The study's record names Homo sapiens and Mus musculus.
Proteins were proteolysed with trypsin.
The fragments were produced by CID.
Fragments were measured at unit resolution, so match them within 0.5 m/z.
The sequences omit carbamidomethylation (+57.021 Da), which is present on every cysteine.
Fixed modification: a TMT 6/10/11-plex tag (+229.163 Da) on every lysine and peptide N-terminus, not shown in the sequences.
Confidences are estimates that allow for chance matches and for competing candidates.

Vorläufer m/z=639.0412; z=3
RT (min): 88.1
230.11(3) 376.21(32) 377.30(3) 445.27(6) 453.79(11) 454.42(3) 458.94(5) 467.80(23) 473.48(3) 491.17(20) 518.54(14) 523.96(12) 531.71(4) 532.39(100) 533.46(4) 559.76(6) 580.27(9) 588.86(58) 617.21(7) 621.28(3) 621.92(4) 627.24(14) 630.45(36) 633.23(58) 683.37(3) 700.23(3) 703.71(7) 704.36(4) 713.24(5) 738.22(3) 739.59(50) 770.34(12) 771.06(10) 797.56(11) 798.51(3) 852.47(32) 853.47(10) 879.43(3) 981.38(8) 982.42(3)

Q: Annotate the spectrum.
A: {"532.39": "b8^2", "588.86": "b9^2", "633.23": "parent-H2O^3", "739.59": "y4", "630.45": "b10-H2O^2", "852.47": "y5", "376.21": "y1", "467.80": "b7^2", "491.17": "y2", "770.34": "b12^2", "797.56": "b6", "853.47": "y5 iso1", "580.27": "b9-NH3^2 or b9-H2O^2", "981.38": "y6", "559.76": "y7^2", "458.94": "b7-H2O^2", "798.51": "b6 iso1", "621.28": "y3-NH3", "683.37": "b5", "454.42": "y10^3", "377.30": "y1 iso1", "982.42": "y6 iso1"}

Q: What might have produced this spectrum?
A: IVIAGNHELTFDK
Confidence: confident, 99%
Other contenders: none in contention

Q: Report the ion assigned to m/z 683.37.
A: m/z 683.37 is labelled b5, which refers to the first 5 residues (IVIAG), charge 1+.

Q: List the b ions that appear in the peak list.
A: b5, b6, b7, b8, b9 and b12.

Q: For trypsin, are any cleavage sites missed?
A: No, none.